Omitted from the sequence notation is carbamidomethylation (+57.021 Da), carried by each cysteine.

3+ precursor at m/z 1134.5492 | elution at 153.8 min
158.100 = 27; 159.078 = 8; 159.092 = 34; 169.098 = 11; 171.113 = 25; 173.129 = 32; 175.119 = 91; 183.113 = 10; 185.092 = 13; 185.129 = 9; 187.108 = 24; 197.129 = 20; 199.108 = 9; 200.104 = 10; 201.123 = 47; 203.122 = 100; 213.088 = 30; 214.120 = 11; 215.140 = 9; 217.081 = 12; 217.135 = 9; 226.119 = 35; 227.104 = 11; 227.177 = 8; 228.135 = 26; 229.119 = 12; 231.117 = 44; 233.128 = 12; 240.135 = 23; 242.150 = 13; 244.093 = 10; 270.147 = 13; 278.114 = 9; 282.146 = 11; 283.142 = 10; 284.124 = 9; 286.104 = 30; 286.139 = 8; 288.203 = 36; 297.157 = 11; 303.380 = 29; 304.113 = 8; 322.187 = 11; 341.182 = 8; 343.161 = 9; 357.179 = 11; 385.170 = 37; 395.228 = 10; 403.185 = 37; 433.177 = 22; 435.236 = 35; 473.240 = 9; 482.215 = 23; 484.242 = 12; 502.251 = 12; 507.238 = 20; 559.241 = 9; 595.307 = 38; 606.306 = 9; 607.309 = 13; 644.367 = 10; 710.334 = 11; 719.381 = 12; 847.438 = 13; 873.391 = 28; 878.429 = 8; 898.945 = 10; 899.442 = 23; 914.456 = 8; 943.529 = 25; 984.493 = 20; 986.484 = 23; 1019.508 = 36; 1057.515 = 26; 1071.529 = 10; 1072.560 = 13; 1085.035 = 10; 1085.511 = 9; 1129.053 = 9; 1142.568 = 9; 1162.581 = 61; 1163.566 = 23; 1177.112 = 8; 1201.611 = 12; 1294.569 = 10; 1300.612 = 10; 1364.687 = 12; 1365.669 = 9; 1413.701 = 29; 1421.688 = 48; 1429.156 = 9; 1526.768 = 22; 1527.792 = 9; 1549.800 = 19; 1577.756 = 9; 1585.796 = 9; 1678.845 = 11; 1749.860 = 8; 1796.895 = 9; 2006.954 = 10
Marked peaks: 175.12 -> y1 +R, 288.20 -> y2 +I, 644.37 -> y5 +LNE, 943.53 -> y7 +WL, 1072.56 -> y8 +E, 1201.61 -> y9 +E, 1364.69 -> y10 +Y, 1421.69 -> y11 +G, 1549.80 -> y12 +K, 1678.85 -> y13 +E, 1749.86 -> y14 +A, 2006.95 -> y16 +EQ, 1129.05 -> y18 2+ +HL, 231.12 -> b2 +MV, 433.18 -> b4 +SD, 1577.76 -> y26-NH3 2+, 203.12 -> a2, 343.16 -> int DIN, 159.09 -> W immonium
Peptide matches:
1. MVSDINNGWQHLEQAEKGYEEWLLNEIR - confident
Chemical formula: C150H225N41O48S | Error: +3.3 ppm | Bond coverage: 15 of 27

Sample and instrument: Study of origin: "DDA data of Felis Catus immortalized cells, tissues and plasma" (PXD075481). Species of origin: Felis catus. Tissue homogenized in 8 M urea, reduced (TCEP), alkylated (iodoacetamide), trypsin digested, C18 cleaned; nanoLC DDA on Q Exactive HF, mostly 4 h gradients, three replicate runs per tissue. Sample conditions: material: brain tissue; health: healthy. The enzyme used for digestion was trypsin. Mass spectrometer: Q Exactive HF. Fragmentation method: HCD.